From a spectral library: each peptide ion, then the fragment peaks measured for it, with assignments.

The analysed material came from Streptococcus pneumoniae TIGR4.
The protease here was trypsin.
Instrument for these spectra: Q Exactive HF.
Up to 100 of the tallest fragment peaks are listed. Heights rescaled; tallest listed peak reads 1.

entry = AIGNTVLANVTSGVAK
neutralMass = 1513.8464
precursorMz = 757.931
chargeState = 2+
129.10[0.100] [y_1-H2O]
130.09[0.136] [y_1-NH3]
147.11[0.116] [y_1]
157.13[0.877] [a_2]
171.11[0.096]
172.07[0.126] [int GN]
173.13[0.081]
185.14[0.317]
201.12[0.113] [y_2-NH3]
211.18[0.081]
213.16[0.103]
216.10[0.109] [int NT]
218.15[0.224] [y_2]
238.09[0.076]
255.11[0.331] [int GNT-H2O]
273.12[0.249] [int GNT]
285.15[0.090]
289.56[0.067]
299.17[0.081]
315.16[0.078]
317.22[0.068] [y_3]
326.15[0.081]
327.17[0.127]
354.18[0.173]
355.16[0.111]
368.19[0.150]
372.18[0.070]
374.24[0.210] [y_4]
394.21[0.072]
422.22[0.114]
425.21[0.137]
439.24[0.143] [b_5-H2O]
440.23[0.133]
457.25[0.094] [b_5]
461.27[0.314] [y_5]
462.28[0.081]
467.26[0.102]
511.29[0.143]
538.30[0.177] [b_6-H2O]
539.28[0.150] [b_6-NH3]
562.32[0.429] [y_6]
563.31[0.142]
661.40[0.181] [y_7]
775.44[0.348] [y_8]
776.44[0.102]
846.47[0.726] [y_9]
959.55[1.000] [y_10]
960.57[0.494]
961.61[0.082]
1058.61[0.292] [y_11]
1159.63[0.116]
1330.73[0.119] [y_14]
1331.64[0.072]
Confidence: 99%